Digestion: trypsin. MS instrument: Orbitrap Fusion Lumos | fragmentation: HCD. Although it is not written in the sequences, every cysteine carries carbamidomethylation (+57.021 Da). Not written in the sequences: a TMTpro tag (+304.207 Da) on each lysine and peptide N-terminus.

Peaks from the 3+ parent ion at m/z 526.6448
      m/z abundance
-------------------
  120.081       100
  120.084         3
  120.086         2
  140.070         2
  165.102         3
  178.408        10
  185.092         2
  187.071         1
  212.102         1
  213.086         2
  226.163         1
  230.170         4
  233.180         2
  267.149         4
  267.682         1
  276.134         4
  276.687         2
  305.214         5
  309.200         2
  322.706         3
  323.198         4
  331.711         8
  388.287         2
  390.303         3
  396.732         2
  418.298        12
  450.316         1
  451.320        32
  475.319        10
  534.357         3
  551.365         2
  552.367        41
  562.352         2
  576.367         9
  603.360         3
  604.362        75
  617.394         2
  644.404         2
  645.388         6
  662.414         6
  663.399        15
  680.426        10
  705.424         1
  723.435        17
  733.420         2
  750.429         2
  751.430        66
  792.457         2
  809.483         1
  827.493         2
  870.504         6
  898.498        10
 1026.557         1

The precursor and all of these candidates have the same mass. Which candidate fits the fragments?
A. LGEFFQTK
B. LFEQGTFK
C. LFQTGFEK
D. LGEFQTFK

Choose A, LGEFFQTK.

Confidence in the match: near certain
Matched peaks: 451.320 (y1); 226.163 (y1++); 552.367 (y2); 276.687 (y2++); 680.426 (y3); 827.493 (y4); 418.298 (b1); 475.319 (b2); 604.362 (b3); 751.430 (b4); 898.498 (b5); 1026.557 (b6); 534.357 (y2-H2O); 267.682 (y2-H2O++); 662.414 (y3-H2O); 663.399 (y3-NH3); 331.711 (y3-H2O++); 809.483 (y4-H2O); 733.420 (b4-H2O); 390.303 (a1); 576.367 (a3); 723.435 (a4); 870.504 (a5); 187.071 (GE internal); 276.134 (FQ internal); 120.081 (immonium F); 305.214 (tag ion)